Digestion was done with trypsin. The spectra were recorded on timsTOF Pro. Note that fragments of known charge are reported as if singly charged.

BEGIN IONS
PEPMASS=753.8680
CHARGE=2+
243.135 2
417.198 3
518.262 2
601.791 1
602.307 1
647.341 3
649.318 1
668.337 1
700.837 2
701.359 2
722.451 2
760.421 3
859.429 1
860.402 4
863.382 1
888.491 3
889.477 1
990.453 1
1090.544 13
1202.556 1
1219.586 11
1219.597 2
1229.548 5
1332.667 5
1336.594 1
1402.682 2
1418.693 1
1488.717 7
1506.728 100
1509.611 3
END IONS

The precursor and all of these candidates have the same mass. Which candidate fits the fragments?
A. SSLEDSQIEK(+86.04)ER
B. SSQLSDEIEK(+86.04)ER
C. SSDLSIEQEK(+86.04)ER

The answer is SSLEDSQIEK(+86.04)ER, option A.

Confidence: 0.90
Annotation: 417.198 is b4; 601.791 is y9-NH3^2+; 647.341 is y4; 701.359 is y11-H2O^2+; 760.421 is y5; 860.402 is b8; 888.491 is y6; 1090.544 is y8; 1202.556 is y9-NH3; 1219.586 is y9; 1332.667 is y10; 1402.682 is y11-NH3; 1506.728 is precursor